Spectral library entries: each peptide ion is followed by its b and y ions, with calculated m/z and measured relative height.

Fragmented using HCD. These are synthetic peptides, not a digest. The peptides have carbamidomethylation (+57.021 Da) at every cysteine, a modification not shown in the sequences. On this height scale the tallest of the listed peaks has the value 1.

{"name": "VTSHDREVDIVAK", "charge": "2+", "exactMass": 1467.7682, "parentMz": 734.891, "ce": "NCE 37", "mz": [147.113,201.123,218.150,317.218,430.302,462.730,520.244,540.241,576.786,825.385,924.453,1039.480,1152.564,1251.633,1322.670], "intensity": [0.29,0.11,0.40,0.09,0.05,0.04,1.00,0.03,0.19,0.04,0.03,0.93,0.28,0.12,0.04], "label": ["y(1)","b(2)","y(2)","y(3)","y(4)","b(8)^2+","b(9)^2+","b(5)","b(10)^2+","b(7)","b(8)","b(9)","b(10)","b(11)","b(12)"]}

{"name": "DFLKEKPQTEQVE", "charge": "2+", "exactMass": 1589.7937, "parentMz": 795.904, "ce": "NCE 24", "mz": [148.060,247.129,263.103,375.187,376.187,544.293,605.278,608.314,608.814,633.324,664.856,672.843,722.378,733.336,738.391,761.419,830.389,858.472,958.484,986.531,1087.527,1215.622,1216.621,1328.706,1344.679], "intensity": [0.06,0.14,0.39,0.13,0.20,0.02,0.05,0.19,0.14,0.23,0.24,0.56,1.00,0.01,0.20,0.32,0.47,0.02,0.13,0.09,0.21,0.09,0.13,0.02,0.04], "label": ["y(1)","y(2)","b(2)","y(3)","b(3)","b(9)^2+","y(5)","y(10)^2+","b(10)^2+","b(5)","y(11)^2+","b(11)^2+","b(12)^2+","y(6)","y(12)^2+","b(6)","y(7)","b(7)","y(8)","b(8)","y(9)","y(10)","b(10)","y(11)","b(11)"]}

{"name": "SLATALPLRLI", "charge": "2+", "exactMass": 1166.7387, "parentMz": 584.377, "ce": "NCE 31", "mz": [132.102,201.123,245.186,272.160,306.216,362.758,373.208,401.287,444.245,514.371,557.329,611.424,724.508,795.545,896.593,923.567,967.630], "intensity": [0.01,0.39,0.01,0.17,0.04,0.02,0.07,0.03,0.09,0.02,0.03,1.00,0.34,0.26,0.25,0.01,0.25], "label": ["y(1)","b(2)","y(2)","b(3)","y(5)^2+","y(6)^2+","b(4)","y(3)","b(5)","y(4)","b(6)","y(5)","y(6)","y(7)","y(8)","b(9)","y(9)"]}

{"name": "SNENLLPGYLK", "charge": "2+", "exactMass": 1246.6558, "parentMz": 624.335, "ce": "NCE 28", "mz": [147.113,202.082,260.197,331.125,445.168,480.282,558.252,577.334,671.336,690.419,803.503,917.545,1046.588], "intensity": [0.04,0.27,0.06,0.11,0.06,0.06,0.15,1.00,0.06,0.46,0.17,0.25,0.17], "label": ["y(1)","b(2)","y(2)","b(3)","b(4)","y(4)","b(5)","y(5)","b(6)","y(6)","y(7)","y(8)","y(9)"]}

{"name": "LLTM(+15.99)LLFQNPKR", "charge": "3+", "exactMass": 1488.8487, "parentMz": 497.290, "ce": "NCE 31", "mz": [175.119,200.637,227.175,257.658,303.214,321.688,328.223,395.222,400.267,451.764,475.258,508.306,514.310,581.824,588.343,632.348,642.368,688.890,701.427,789.437,848.495,902.521,1015.605,1162.640], "intensity": [0.26,0.05,0.59,0.02,0.03,0.04,0.07,0.42,0.46,0.56,0.20,0.90,0.43,0.46,0.07,0.94,0.54,0.17,0.02,1.00,0.01,0.51,0.41,0.02], "label": ["y(1)","y(3)^2+","b(2)","y(4)^2+","y(2)","y(5)^2+","b(3)","y(6)^2+","y(3)","y(7)^2+","b(4)","y(8)^2+","y(4)","y(9)^2+","b(5)","y(10)^2+","y(5)","y(11)^2+","b(6)","y(6)","b(7)","y(7)","y(8)","y(9)"]}

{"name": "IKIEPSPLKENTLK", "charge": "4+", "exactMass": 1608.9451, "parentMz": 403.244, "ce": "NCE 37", "mz": [147.113,242.186,242.660,260.197,291.186,314.859,355.270,361.245,366.716,376.220,417.243,423.258,471.785,475.287,484.313,515.301,581.366,604.330,668.398,732.425,845.509,942.562,1029.594], "intensity": [0.75,0.52,0.04,0.29,0.10,0.09,0.14,0.16,0.14,0.06,0.02,0.15,0.46,0.28,0.30,0.07,0.05,0.75,0.02,1.00,0.49,0.08,0.02], "label": ["y(1)","b(2)","b(4)^2+","y(2)","b(5)^2+","y(8)^3+","b(3)","y(3)","y(6)^2+","y(10)^3+","b(11)^3+","y(7)^2+","y(8)^2+","y(4)","b(4)","y(9)^2+","b(5)","y(5)","b(6)","y(6)","y(7)","y(8)","y(9)"]}

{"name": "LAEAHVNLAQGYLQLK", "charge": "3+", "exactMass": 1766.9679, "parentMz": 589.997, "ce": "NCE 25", "mz": [147.113,185.128,260.197,314.171,332.705,368.193,385.208,388.255,424.735,425.245,460.253,460.764,501.340,522.267,524.283,552.793,621.336,634.325,664.403,692.391,721.424,727.909,735.378,754.896,792.431,827.949,848.462,849.483,919.500,920.520,1047.558,1104.580,1147.647,1246.715], "intensity": [0.05,0.18,0.07,0.02,0.02,0.19,0.02,0.09,0.39,0.21,0.20,0.08,0.17,0.04,0.12,0.06,0.06,0.02,0.12,0.06,1.00,0.07,0.48,0.02,0.40,0.38,0.47,0.85,0.39,0.23,0.03,0.04,0.03,0.02], "label": ["y(1)","b(2)","y(2)","b(3)","y(5)^2+","b(7)^2+","b(4)","y(3)","b(8)^2+","y(7)^2+","b(9)^2+","y(8)^2+","y(4)","b(5)","b(10)^2+","b(11)^2+","b(6)","b(12)^2+","y(5)","y(12)^2+","y(6)","y(13)^2+","b(7)","b(14)^2+","y(14)^2+","y(15)^2+","b(8)","y(7)","b(9)","y(8)","b(10)","b(11)","y(10)","y(11)"]}

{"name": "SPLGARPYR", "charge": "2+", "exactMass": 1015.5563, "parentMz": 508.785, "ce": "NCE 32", "mz": [175.119,185.092,298.176,331.690,355.198,360.201,416.743,421.730,426.235,435.235,465.269,582.336,662.373,719.395,832.479,842.452], "intensity": [1.00,0.76,0.26,0.02,0.12,0.14,0.20,0.08,0.08,0.66,0.80,0.28,0.02,0.20,0.12,0.58], "label": ["y(1)","b(2)","b(3)","y(5)^2+","b(4)","y(6)^2+","y(7)^2+","b(8)^2+","b(5)","y(3)","y(8)^2+","b(6)","y(5)","y(6)","y(7)","b(8)"]}

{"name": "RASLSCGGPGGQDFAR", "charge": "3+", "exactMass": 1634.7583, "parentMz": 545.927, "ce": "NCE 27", "mz": [175.119,246.156,258.150,315.178,366.677,393.224,395.187,424.206,428.262,443.714,452.717,472.224,481.228,500.735,508.251,515.294,561.243,636.310,675.324,693.331,732.346,750.353,789.367,847.406,904.427,943.441,961.449], "intensity": [0.03,0.03,0.02,0.01,0.06,0.07,0.08,1.00,0.09,0.03,0.17,0.04,0.04,0.02,0.11,0.11,0.03,0.08,0.08,0.16,0.13,0.25,0.64,0.34,0.05,0.02,0.08], "label": ["y(1)","y(2)","b(5)^2+","b(3)","b(7)^2+","y(3)","b(8)^2+","y(8)^2+","b(4)","b(9)^2+","y(9)^2+","b(10)^2+","y(10)^2+","b(11)^2+","y(4)","b(5)","y(11)^2+","y(5)","b(6)","y(6)","b(7)","y(7)","b(8)","y(8)","y(9)","b(10)","y(10)"]}

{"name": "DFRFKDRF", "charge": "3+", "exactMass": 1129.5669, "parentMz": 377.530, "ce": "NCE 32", "mz": [166.086,283.158,322.187,419.204,434.743,437.214,508.277,565.309,712.378], "intensity": [0.18,0.11,0.36,0.24,1.00,0.74,0.47,0.28,0.10], "label": ["y(1)","y(4)^2+","y(2)","b(3)","y(6)^2+","y(3)","y(7)^2+","y(4)","y(5)"]}

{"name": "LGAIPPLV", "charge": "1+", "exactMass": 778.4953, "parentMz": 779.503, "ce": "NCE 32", "mz": [242.150,328.223,425.276,452.287], "intensity": [0.05,0.08,1.00,0.01], "label": ["b(3)","y(3)","y(4)","b(5)"]}

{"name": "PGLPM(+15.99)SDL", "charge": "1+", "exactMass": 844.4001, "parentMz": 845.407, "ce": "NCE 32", "mz": [155.081,268.166,334.161,365.218,481.196,512.254,578.249,599.286,691.333,714.313], "intensity": [0.06,0.08,0.03,0.07,0.06,0.06,1.00,0.03,0.06,0.10], "label": ["b(2)","b(3)","y(3)","b(4)","y(4)","b(5)","y(5)","b(6)","y(6)","b(7)"]}

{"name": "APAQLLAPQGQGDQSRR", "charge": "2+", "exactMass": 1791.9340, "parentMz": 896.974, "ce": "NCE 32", "mz": [175.119,240.134,368.193,481.277,546.311,564.779,594.361,600.297,665.398,777.411,812.929,861.456,1128.550,1247.638,1312.672], "intensity": [0.35,0.04,0.18,0.10,1.00,0.20,0.41,0.08,0.33,0.08,0.33,0.08,0.29,0.37,0.08], "label": ["y(1)","b(3)","b(4)","b(5)","y(4)","y(10)^2+","b(6)","y(11)^2+","b(7)","y(14)^2+","y(15)^2+","y(16)^2+","y(10)","b(13)","y(12)"]}